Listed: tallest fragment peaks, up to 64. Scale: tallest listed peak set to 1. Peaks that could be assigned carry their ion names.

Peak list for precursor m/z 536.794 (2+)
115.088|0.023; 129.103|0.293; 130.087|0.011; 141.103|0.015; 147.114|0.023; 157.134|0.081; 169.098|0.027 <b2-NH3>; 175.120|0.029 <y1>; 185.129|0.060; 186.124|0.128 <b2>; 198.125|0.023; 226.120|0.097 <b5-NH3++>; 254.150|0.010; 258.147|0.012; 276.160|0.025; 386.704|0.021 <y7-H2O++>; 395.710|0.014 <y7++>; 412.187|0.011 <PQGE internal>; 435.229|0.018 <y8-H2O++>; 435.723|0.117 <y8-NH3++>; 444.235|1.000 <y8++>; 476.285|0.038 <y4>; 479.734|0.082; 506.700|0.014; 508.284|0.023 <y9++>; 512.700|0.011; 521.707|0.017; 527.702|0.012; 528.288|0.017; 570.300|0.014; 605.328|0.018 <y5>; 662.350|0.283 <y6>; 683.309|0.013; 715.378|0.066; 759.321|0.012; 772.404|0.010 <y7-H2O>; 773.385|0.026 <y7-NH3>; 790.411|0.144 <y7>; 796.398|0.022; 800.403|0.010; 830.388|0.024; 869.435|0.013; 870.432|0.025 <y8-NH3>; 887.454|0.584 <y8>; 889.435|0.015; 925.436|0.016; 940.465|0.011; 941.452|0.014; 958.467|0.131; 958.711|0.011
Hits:
1) GKPQGETVTR 99%
Modified residues: none
Molecular formula: C44H77N15O16
Theoretical neutral mass: 1071.5673 Da
Bonds covered: 7 of 9
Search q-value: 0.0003
Measured neutral mass: 1071.573 Da

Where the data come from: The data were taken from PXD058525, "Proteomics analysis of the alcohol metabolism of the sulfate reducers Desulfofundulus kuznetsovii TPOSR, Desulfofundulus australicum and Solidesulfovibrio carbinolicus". Sample conditions: material: cells; genotype: wild type; treatment: electron donor: methanol; dose: 20 mM; medium: sulfate basal medium with cobalt and vitamin B12; time: mid-exponential phase. Peptides were generated by digestion with trypsin. Spectra were acquired by HCD fragmentation; the instrument was Orbitrap Exploris 480.